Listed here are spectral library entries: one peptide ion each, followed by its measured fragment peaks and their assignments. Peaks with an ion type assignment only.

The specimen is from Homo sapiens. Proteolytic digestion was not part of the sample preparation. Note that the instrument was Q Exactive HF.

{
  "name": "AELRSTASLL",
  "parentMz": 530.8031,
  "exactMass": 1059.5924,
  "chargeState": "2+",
  "data": {"74.061": [25, "imm. T"], "84.045": [29, "imm. E-H2O"], "86.097": [1000, "imm. L/I"], "102.055": [29, "imm. E"], "132.102": [274, "y1"], "173.092": [50, "a2"], "173.128": [50, "int. SL-CO"], "201.086": [56, "b2"], "201.123": [33, "int. SL"], "245.185": [82, "y2"], "399.706": [15, "b8-H2O^2"], "658.351": [29, "b6"], "729.386": [37, "b7"], "788.421": [34, "a8"], "798.409": [177, "b8-H2O"], "816.419": [230, "b8"], "860.513": [22, "y8"], "901.503": [98, "a9"], "929.500": [150, "b9"]}
}
Posterior probability: 99%

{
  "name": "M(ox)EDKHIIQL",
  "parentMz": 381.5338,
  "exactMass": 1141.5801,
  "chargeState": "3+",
  "data": {"84.045": [169, "imm. E-H2O"], "84.081": [82, "imm. K-NH3"], "86.097": [1000, "imm. L/I"], "101.071": [52, "imm. Q"], "102.055": [26, "imm. E"], "110.071": [79, "imm. H"], "132.101": [119, "y1"], "242.150": [21, "y2-H2O"], "243.132": [47, "y2-NH3"], "249.090": [13, "a2"], "251.150": [12, "int. HI"], "329.136": [25, "b5^2"], "385.677": [49, "b6^2"], "442.222": [28, "b7^2"], "639.254": [55, "b5-H2O"], "657.262": [44, "b5"], "706.346": [11, "b6-CH4SO"], "770.344": [40, "b6"]}
}
Posterior probability: 95%

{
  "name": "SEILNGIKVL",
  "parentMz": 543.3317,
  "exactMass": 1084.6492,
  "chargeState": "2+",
  "data": {"84.081": [67, "imm. K-NH3"], "86.097": [1000, "imm. L/I"], "102.055": [33, "imm. E"], "132.101": [157, "y1"], "189.086": [126, "a2"], "213.161": [31, "y2-H2O"], "217.081": [293, "b2"], "285.155": [44, "int. LNG"], "330.164": [96, "b3"], "359.265": [67, "y3"], "529.369": [30, "y5"], "643.413": [50, "y6"], "756.500": [39, "y7"]}
}
Posterior probability: 99%